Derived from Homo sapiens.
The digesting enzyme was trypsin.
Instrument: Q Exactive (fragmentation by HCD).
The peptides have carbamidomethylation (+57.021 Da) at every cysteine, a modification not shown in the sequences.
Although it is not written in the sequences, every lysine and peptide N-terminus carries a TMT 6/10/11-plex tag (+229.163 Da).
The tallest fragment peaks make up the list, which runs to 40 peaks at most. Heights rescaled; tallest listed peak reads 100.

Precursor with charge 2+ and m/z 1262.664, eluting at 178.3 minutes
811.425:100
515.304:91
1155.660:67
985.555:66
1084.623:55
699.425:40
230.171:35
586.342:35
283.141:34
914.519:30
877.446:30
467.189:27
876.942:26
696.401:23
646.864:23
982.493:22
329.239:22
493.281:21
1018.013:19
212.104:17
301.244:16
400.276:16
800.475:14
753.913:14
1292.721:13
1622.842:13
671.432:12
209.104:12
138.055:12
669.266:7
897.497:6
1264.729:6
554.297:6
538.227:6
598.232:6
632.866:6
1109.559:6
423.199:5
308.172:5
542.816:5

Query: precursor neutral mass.
2523.313 Da, the result of (m/z minus 1.00728) times 2.

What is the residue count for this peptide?
Peptide length = 23 residues.

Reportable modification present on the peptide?
No, there is none to report.

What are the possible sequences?
VADALTNAVAHVDDMPNALSALS
Confidence: 90%

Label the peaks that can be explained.
329.239 b1, 400.276 b2, 515.304 b3, 586.342 b4, 699.425 b5, 800.475 b6, 914.519 b7, 985.555 b8, 1084.623 b9, 1155.660 b10, 1292.721 b11, 646.864 b11++, 696.401 b12++, 753.913 b13++, 811.425 b14++, 876.942 b15++, 982.493 b17++, 1018.013 b18++, 897.497 b7-NH3, 1109.559 b20-NH3++, 301.244 a1, 671.432 a5, 1264.729 a11, 209.104 internal-AH, 212.104 internal-PN, 283.141 internal-PNA, 308.172 internal-VAH, 423.199 internal-AHVD, 467.189 internal-HVDD, 554.297 internal-PNALSA, 230.171 intact tag, 877.446 b15++ M+1